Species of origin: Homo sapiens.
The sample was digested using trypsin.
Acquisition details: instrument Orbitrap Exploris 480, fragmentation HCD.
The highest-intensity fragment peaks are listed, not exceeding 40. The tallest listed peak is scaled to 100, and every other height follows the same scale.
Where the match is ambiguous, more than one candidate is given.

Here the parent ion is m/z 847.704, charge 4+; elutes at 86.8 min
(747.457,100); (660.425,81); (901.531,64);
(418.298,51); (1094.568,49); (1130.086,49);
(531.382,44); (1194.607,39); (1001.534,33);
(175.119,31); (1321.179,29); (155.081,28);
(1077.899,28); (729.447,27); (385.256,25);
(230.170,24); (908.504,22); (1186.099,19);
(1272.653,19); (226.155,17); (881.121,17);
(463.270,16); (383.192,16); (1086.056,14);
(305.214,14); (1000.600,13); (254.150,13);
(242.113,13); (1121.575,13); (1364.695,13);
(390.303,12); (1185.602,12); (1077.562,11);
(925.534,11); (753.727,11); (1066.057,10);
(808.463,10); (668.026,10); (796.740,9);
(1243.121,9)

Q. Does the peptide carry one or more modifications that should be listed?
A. Yes, it is modified: a TMTpro tag on the N-terminus and a TMTpro tag on K16.

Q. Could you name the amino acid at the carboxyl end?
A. R, arginine.

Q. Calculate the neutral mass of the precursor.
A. 3386.787 Da, calculated as (m/z − 1.00728) × 4.

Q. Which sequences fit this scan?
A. [TMTpro]-LLESPGVEAGEGEAEK[TMTpro]EEAGAQGRPLR (prob. 99%)

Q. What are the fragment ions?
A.
int(PG)	155.081
y1+	175.119
int(SPG)	242.113
int(PGV)	254.150
intact tag	305.214
int(PGVE)	383.192
y3+	385.256
a1+	390.303
b1+	418.298
y9++	463.270
b2+	531.382
b3+	660.425
y16+++	668.026
b4-H2O+	729.447
b4+	747.457
y19+++	753.727
y20+++	796.740
y12++	808.463
y23+++	881.121
b6+	901.531
y14++	908.504
y9+	925.534
b7+	1000.600
y16++	1001.534
y17++	1066.057
y18-NH3++	1086.056
y18++	1094.568
y19-NH3++	1121.575
y19++	1130.086
y20-H2O++	1185.602
y20-NH3++	1186.099
y20++	1194.607
y22++	1272.653
y23++	1321.179
y24++	1364.695

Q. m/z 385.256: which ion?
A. The peak at m/z 385.256 is assigned to y3+, which represents the last 3 residues (PLR), charge 1+.

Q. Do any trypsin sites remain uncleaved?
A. The number of missed sites is 1: after K16.

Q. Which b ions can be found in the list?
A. b1, b2, b3, b4, b6 and b7.

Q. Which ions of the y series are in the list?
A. y1, y3, y9, y12, y14, y16, y17, y18, y19, y20, y22, y23 and y24.